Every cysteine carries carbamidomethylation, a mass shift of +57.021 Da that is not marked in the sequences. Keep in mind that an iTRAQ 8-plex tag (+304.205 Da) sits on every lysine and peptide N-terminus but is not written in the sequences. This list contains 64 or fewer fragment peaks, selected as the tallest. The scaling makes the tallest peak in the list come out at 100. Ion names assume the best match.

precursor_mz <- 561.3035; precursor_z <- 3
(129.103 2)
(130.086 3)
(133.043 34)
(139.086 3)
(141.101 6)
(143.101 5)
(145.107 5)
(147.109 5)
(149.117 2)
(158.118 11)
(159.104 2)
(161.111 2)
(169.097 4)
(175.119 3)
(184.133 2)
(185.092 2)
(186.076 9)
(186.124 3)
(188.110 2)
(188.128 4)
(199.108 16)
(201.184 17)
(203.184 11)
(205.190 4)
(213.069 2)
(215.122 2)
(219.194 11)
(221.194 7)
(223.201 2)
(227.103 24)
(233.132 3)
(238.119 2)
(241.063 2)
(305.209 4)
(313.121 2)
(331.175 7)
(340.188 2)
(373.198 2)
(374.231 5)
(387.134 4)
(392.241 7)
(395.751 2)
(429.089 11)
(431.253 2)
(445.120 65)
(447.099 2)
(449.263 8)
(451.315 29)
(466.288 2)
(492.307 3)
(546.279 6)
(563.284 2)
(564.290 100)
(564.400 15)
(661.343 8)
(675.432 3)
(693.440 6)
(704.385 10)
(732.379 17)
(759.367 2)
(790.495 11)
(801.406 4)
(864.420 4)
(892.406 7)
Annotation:
451.315  y1
564.400  y2
693.440  y3
790.495  y4
395.751  y4++
392.241  b1
449.263  b2
564.290  b3
661.343  b4
732.379  b5
892.406  b6
675.432  y3-H2O
431.253  b2-H2O
546.279  b3-H2O
704.385  a5
864.420  a6
340.188  PEI internal
387.134  CPE internal
133.043  imm. C(cam)
305.209  tag ion
Proposed peptides:
1) SGDPACPEIK (prob. 99%)
PTMs: only the fixed ones; Molecular formula: C58[13C]14H120N18[15N]2O23S; Calculated monoisotopic mass: 1680.8966 Da; Share of listed intensity explained: 49%; Cleavages seen: 9 of 9; From protein: Rap1 GTPase-activating protein (Rap1gap, A0A8I5ZN32); Protein positions: 729-738

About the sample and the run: Sample origin: Rattus rattus. Conditions of this sample: material: INS-1E insulinoma cells; strain: INS-1E. Proteins were cut into peptides with trypsin. Measured on LTQ Orbitrap Velos (HCD).